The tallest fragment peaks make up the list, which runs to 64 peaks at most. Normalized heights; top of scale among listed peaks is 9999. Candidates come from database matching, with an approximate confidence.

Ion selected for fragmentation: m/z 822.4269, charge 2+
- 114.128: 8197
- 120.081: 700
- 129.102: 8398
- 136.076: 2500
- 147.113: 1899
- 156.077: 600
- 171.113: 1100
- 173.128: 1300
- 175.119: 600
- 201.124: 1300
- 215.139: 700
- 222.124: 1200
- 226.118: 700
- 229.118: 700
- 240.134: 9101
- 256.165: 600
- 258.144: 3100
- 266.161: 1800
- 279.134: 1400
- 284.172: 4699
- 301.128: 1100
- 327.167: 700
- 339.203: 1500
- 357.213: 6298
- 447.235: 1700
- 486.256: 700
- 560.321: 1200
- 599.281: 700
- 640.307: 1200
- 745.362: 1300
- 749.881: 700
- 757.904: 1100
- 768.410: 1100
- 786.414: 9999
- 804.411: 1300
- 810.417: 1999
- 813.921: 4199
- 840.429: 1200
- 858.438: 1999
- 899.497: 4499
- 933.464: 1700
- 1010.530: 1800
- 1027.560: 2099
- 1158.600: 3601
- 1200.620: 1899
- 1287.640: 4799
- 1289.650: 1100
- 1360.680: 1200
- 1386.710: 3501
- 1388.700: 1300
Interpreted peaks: y_1 +K (147.113), y_2 +H (284.172), y_3 +Y (447.235), y_4 +L (560.321), y_6 +PE (786.414), y_7 +L (899.497), y_8 +Q (1027.560), y_9 +M (1158.600), y_10 +E (1287.640), y_11 +V (1386.710), y_12^2 +K (757.904), b_2 +EK (258.144), b_3 +V (357.213), b_4 +E (486.256), b_6 +MQ (745.362), b_7 +L (858.438), b_11 (1360.680), y_1-18 (129.102), y_2-18 (266.161), y_6-18 (768.410), y_8-17 (1010.530), b_2-18 (240.134), b_3-18 (339.203), b_5-18 (599.281), b_7-18 (840.429), prec-17^2 (813.921), internal-VE-28 (201.124), internal-VE (229.118), internal-YH (301.128), internal-PELYH (640.307), Y immonium (136.076)
Proposed peptide: EKVEMQLPELYHK, 99%
Modified residues: none | Monoisotopic mass: 1642.8389 Da | Precursor mass error: +0.2 ppm | Matched intensity: 76% | Backbone bonds with an ion: 11 of 12 | Taxon: Mus musculus | Neutral mass: 1642.839 Da

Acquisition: Sample species: Mus musculus. Sample details: material: brain. Enzyme: trypsin. For these measurements the instrument was Q Exactive.